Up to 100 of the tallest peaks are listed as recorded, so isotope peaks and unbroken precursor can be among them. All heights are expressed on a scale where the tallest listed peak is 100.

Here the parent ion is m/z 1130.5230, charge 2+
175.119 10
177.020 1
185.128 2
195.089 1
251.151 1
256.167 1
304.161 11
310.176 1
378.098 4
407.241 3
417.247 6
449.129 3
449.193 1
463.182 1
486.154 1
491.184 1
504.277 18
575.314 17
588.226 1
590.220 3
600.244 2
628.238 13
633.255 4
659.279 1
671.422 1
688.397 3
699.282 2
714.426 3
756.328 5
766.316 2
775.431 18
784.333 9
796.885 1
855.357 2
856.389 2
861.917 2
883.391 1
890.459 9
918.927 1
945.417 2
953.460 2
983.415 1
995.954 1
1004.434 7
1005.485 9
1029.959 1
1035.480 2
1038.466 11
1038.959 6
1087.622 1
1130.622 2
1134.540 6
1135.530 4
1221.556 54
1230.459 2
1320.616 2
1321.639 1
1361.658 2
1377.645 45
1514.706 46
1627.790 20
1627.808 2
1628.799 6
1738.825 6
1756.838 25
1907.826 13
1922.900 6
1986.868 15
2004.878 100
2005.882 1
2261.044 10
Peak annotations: [(2004.878, "y18"), (1221.556, "y11"), (1514.706, "y14"), (1377.645, "y13"), (1756.838, "y16"), (1627.790, "y15"), (504.277, "y4"), (775.431, "y7"), (575.314, "y5"), (1986.868, "y18-H2O"), (628.238, "PC(+47.98)ELH internal"), (1907.826, "y17"), (304.161, "y2"), (1038.466, "y19^2+"), (175.119, "y1"), (890.459, "y8"), (1005.485, "y9"), (1038.959, "y19^2+ 13C"), (1628.799, "y15 13C"), (417.247, "y3"), (1738.825, "y16-H2O"), (378.098, "PC(+47.98)E internal"), (633.255, "b6"), (688.397, "y6"), (407.241, "LHGV internal"), (185.128, "b2"), (945.417, "y17-H2O^2+"), (1320.616, "y12"), (2005.882, "y18 13C"), (251.151, "LH internal"), (883.391, "b8"), (256.167, "b3"), (491.184, "PC(+47.98)EL internal"), (195.089, "HG internal")]
Proposed sequence: ALAPC(+47.98)ELHGVSEDDSIASIER
Chance of being right: 0.90
Modified residues: trioxidation on C5; Formula: C92H150N26O38S; Error: -0.5 ppm; Share of listed intensity explained: 83%; Source protein: 5-aminovalerate aminotransferase DavT (davT, Q9I6M4); Residues: 170-190; Protein's organism: Pseudomonas aeruginosa; Precursor neutral mass: 2259.031 Da; Order taken from the database: A1-L2, S11-E12

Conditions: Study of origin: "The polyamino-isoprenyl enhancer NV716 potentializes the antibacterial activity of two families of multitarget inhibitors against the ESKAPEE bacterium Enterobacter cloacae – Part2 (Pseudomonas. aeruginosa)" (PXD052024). The sample was obtained from Pseudomonas aeruginosa BWHPSA046. Sample conditions: strain: PAO1; material: total cell lysate; extract: streptavidin enrichment of desthiobiotin-clicked proteins. Enzyme: trypsin. Recorded on Q Exactive Plus. Where isotope peaks gave a fragment's charge, it was converted to its singly charged m/z.